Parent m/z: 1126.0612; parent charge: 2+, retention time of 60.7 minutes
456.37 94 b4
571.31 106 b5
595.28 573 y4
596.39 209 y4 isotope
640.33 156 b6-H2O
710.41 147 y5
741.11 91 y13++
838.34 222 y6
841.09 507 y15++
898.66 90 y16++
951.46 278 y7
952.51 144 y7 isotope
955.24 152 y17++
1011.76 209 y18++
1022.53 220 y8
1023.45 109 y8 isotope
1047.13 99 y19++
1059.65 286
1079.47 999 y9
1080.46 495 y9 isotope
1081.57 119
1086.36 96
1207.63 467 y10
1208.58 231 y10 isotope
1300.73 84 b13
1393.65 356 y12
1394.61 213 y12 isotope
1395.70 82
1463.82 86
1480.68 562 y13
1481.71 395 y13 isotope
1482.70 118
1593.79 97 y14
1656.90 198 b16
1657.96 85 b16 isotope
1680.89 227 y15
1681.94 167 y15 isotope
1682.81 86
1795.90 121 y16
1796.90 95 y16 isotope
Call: (cam)-TALLDSLSGEKGALQDYQER - medium

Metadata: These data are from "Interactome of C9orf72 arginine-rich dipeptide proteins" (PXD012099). The sample was prepared from Drosophila melanogaster. Conditions of this sample: material: brain (adult neurons); genotype: elavGS-driven polyPR (90-100 repeats) with GSTAP tag; treatment: bait: polyPR; extract: tandem affinity purification (GSTAP). The enzyme used for digestion was trypsin. MS/MS on LTQ Orbitrap Velos, fragmentation by CID. Expect fragment mass errors of up to 0.5 m/z.